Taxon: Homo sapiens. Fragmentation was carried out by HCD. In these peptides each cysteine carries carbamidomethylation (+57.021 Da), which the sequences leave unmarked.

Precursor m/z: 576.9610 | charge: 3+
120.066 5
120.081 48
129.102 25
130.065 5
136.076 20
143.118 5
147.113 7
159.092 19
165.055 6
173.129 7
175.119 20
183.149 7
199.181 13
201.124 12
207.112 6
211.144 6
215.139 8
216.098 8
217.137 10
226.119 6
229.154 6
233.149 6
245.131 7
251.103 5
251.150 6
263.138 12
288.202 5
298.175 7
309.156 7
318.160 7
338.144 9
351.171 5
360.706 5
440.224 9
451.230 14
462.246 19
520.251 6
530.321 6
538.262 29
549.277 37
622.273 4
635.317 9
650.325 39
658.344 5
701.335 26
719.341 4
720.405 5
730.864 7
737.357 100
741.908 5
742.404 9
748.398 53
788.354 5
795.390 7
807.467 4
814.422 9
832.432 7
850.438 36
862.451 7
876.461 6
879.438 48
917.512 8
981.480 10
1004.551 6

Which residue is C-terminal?
Arginine [R].

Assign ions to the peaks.
175.12 -> y1 +R; 462.25 -> y3 +WT; 549.28 -> y4 +S; 650.33 -> y5 +T; 737.36 -> y6 +S; 850.44 -> y7 +L; 981.48 -> y8 +M; 338.14 -> b3 +AEH; 451.23 -> b4 +L; 226.12 -> b4++; 538.26 -> b5 +S; 635.32 -> b6 +P; 318.16 -> b6++; 748.40 -> b7 +L; 879.44 -> b8 +M; 440.22 -> b8++; 719.34 -> y6-H2O; 832.43 -> y7-H2O; 520.25 -> b5-H2O; 309.16 -> b6-H2O++; 720.41 -> a7; 173.13 -> internal-LS-CO; 183.15 -> internal-PL-CO; 201.12 -> internal-LS; 211.14 -> internal-PL; 217.14 -> internal-LM-CO; 245.13 -> internal-LM; 251.15 -> internal-HL; 298.18 -> internal-LSP; 159.09 -> W immonium

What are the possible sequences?
AEHLSPLMLSTSWTR, 99%

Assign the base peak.
Assignment for m/z 737.357: y6, i.e. the last 6 residues (STSWTR), charge 1+.

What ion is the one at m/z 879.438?
You are looking at b8 at m/z 879.438, which corresponds to the first 8 residues (AEHLSPLM), charge 1+.

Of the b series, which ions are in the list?
b3, b4, b5, b6, b7 and b8.

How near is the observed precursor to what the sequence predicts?
Using the theoretical m/z of 576.9628, one obtains an error of -3.1 ppm.